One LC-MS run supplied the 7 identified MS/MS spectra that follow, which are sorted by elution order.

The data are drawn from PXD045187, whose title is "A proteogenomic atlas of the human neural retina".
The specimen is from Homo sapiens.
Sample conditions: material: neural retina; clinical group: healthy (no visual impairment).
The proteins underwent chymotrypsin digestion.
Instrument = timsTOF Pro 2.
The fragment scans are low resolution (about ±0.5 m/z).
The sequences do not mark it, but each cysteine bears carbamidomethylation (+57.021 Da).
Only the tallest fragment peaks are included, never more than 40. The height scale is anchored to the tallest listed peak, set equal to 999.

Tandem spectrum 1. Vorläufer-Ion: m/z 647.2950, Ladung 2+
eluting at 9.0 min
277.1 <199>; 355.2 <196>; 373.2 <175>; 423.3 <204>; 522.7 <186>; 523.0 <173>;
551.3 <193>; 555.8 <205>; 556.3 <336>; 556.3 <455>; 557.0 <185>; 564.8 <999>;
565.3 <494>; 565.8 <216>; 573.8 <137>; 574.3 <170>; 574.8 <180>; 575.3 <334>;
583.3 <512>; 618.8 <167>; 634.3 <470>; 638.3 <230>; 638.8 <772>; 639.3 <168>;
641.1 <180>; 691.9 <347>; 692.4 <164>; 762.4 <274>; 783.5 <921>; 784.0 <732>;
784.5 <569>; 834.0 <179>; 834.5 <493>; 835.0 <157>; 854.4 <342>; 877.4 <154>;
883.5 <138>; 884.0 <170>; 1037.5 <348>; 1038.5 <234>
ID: GAQCDKPNKEF (0.99)
Monoisotopic mass: 1292.5819 Da | Precursor error: -5.0 ppm | Backbone bonds with an ion: 8 of 10 | Precursor neutral mass: 1292.575 Da
Fragment ions:
| m/z | ion |
|---|---|
| 277.1 | y2-H2O+ |
| 423.3 | y3+ |
| 564.8 | b10++ |
| 583.3 | y9++ |
| 618.8 | y10++ |
| 634.3 | y5+ |
| 638.3 | parent-H2O++ |
| 762.4 | y6+ |
| 877.4 | y7+ |
| 1037.5 | y8+ |
| 1038.5 | y8+ 13C |

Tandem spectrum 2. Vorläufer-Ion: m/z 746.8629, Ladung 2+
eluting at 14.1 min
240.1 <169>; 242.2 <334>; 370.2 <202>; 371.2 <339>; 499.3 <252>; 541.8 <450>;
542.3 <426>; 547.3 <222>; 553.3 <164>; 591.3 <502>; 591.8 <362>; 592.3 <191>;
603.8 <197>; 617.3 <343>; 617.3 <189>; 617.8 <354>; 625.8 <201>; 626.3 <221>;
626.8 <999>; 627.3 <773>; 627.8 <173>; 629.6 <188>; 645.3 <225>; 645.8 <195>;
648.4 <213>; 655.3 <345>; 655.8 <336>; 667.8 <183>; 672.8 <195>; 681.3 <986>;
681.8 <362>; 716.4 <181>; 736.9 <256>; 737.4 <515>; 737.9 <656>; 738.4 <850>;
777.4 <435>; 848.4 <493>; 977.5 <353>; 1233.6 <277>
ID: ALKSM(ox)TEAEQQQL (0.90)
Monoisotopic mass: 1491.7239 Da | Precursor error: -8.5 ppm | Backbone bonds with an ion: 8 of 12 | Precursor neutral mass: 1491.711 Da
Fragment ions:
| m/z | ion |
|---|---|
| 242.2 | y2-H2O+ |
| 370.2 | y3-H2O+ |
| 371.2 | y3-NH3+ |
| 499.3 | y4-NH3+ |
| 547.3 | b5+ |
| 553.3 | b10++ |
| 617.3 | b11++ |
| 627.3 | y5-H2O+ |
| 645.3 | y5+ |
| 645.8 | y11-H2O++ |
| 648.4 | b6+ |
| 681.3 | b12++ |
| 716.4 | y6+ |
| 737.9 | parent-H2O++ |
| 777.4 | b7+ |
| 848.4 | b8+ |
| 977.5 | b9+ |
| 1233.6 | b11+ |

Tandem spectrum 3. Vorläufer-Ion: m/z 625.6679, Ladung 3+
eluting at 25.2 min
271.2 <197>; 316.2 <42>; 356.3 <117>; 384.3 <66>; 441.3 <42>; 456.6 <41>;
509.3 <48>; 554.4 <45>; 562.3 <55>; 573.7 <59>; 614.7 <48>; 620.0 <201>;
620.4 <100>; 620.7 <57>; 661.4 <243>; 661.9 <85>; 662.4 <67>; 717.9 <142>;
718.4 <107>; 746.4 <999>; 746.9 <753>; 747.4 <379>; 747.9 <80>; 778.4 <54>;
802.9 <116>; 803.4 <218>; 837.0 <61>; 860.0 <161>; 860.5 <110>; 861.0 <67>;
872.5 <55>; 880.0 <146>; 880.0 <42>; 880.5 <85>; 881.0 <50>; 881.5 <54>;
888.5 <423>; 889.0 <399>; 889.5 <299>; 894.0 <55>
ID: VGNLGISGTTTKKGDLQW (0.90)
Monoisotopic mass: 1873.9898 Da | Precursor error: -4.2 ppm | Backbone bonds with an ion: 7 of 17 | Precursor neutral mass: 1873.982 Da
Fragment ions:
| m/z | ion |
|---|---|
| 271.2 | b3+ |
| 316.2 | y2-NH3+ |
| 356.3 | a4+ |
| 384.3 | b4+ |
| 441.3 | b5+ |
| 554.4 | b6+ |
| 620.0 | parent-H2O+++ |
| 661.4 | y12++ |
| 717.9 | y13++ |
| 746.4 | y6+ |
| 802.9 | y15++ |
| 860.0 | y16++ |
| 888.5 | y17++ |

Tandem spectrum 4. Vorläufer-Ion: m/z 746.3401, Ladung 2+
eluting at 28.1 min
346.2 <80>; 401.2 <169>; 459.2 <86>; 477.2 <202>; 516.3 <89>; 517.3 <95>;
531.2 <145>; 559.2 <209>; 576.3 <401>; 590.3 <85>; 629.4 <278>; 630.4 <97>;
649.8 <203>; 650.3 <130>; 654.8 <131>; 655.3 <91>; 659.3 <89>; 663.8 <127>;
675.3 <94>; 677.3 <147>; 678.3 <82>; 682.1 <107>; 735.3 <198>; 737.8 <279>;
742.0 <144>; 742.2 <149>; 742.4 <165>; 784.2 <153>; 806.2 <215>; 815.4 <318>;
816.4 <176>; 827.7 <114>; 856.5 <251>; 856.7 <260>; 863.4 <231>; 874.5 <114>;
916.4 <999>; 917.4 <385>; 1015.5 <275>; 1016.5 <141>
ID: GSSNMVTGETKSFF (0.99)
Monoisotopic mass: 1490.6711 Da | Precursor error: -3.7 ppm | Backbone bonds with an ion: 5 of 13 | Precursor neutral mass: 1490.666 Da
Fragment ions:
| m/z | ion |
|---|---|
| 346.2 | b4+ |
| 459.2 | b5-H2O+ |
| 477.2 | b5+ |
| 559.2 | b6-NH3+ |
| 576.3 | b6+ |
| 629.4 | y5+ |
| 630.4 | y5+ 13C |
| 659.3 | b7-H2O+ |
| 677.3 | b7+ |
| 678.3 | b7+ 13C |
| 815.4 | y7+ |
| 816.4 | y7+ 13C |
| 863.4 | b9+ |
| 916.4 | y8+ |
| 917.4 | y8+ 13C |
| 1015.5 | y9+ |
| 1016.5 | y9+ 13C |

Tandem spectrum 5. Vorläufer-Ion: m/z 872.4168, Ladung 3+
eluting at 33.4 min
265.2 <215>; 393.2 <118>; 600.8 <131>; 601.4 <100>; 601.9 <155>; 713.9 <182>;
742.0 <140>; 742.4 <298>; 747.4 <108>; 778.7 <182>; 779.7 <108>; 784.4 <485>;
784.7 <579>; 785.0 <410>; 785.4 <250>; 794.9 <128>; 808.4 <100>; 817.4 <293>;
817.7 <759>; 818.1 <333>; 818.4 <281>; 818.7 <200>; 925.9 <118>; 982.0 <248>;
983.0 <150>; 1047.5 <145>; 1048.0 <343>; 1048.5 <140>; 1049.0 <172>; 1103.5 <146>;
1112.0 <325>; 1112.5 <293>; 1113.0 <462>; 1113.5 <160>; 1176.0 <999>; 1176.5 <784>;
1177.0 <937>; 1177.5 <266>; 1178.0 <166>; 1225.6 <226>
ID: EKVLEDVGKTTPQYMENMEQVF (0.90)
Monoisotopic mass: 2614.2295 Da | Precursor error: -0.4 ppm | Backbone bonds with an ion: 7 of 21 | Precursor neutral mass: 2614.229 Da
Fragment ions:
| m/z | ion |
|---|---|
| 265.2 | y2+ |
| 393.2 | y3+ |
| 600.8 | b11++ |
| 742.0 | b19+++ |
| 784.7 | b20+++ |
| 794.9 | b14++ |
| 817.7 | b21+++ |
| 982.0 | b17++ |
| 1048.0 | b18++ |
| 1103.5 | b19-NH3++ or b19-H2O++ |
| 1112.0 | b19++ |
| 1176.0 | b20++ |
| 1225.6 | b21++ |

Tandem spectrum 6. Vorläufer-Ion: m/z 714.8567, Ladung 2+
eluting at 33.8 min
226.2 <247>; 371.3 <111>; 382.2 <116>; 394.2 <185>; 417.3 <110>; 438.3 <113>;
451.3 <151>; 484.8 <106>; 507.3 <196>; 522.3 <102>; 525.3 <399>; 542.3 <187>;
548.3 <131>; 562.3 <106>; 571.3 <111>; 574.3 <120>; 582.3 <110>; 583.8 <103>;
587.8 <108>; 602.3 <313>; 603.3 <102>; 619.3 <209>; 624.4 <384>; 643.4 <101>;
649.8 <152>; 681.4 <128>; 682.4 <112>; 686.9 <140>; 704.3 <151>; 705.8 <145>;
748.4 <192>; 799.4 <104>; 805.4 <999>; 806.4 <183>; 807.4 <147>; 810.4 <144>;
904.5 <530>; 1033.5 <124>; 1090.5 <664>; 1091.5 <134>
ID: GPALGEVGEAMREL (0.99)
Monoisotopic mass: 1427.7079 Da | Precursor error: -6.3 ppm | Backbone bonds with an ion: 9 of 13 | Precursor neutral mass: 1427.699 Da
Fragment ions:
| m/z | ion |
|---|---|
| 226.2 | b3+ |
| 417.3 | y3+ |
| 507.3 | b6-H2O+ |
| 525.3 | b6+ |
| 548.3 | y4+ |
| 602.3 | y11++ or y5-NH3+ |
| 619.3 | y5+ |
| 624.4 | b7+ |
| 681.4 | b8+ |
| 705.8 | parent-H2O++ |
| 748.4 | y6+ |
| 805.4 | y7+ |
| 806.4 | y7+ 13C |
| 810.4 | b9+ |
| 904.5 | y8+ |
| 1033.5 | y9+ |
| 1090.5 | y10+ |
| 1091.5 | y10+ 13C |

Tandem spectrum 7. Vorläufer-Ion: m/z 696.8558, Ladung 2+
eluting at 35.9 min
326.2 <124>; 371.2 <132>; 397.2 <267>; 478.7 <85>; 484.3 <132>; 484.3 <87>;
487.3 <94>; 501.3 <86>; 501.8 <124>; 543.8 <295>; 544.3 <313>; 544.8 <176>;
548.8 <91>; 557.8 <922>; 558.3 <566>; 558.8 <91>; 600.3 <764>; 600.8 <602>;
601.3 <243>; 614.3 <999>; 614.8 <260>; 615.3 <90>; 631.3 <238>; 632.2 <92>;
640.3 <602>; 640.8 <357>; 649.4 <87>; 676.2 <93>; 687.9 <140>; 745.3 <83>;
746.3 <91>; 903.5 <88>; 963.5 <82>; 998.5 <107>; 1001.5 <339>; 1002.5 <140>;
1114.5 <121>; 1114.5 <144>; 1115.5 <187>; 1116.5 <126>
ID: LPDASMEKELIF (0.99)
Monoisotopic mass: 1391.7007 Da | Precursor error: -2.6 ppm | Backbone bonds with an ion: 8 of 11 | Precursor neutral mass: 1391.697 Da
Fragment ions:
| m/z | ion |
|---|---|
| 326.2 | b3+ |
| 397.2 | b4+ |
| 484.3 | b5+ |
| 501.3 | b9++ |
| 557.8 | b10++ |
| 614.3 | b11++ |
| 640.3 | y11++ |
| 649.4 | y5+ |
| 687.9 | parent-H2O++ |
| 1001.5 | b9+ |
| 1002.5 | b9+ 13C |
| 1114.5 | b10+ |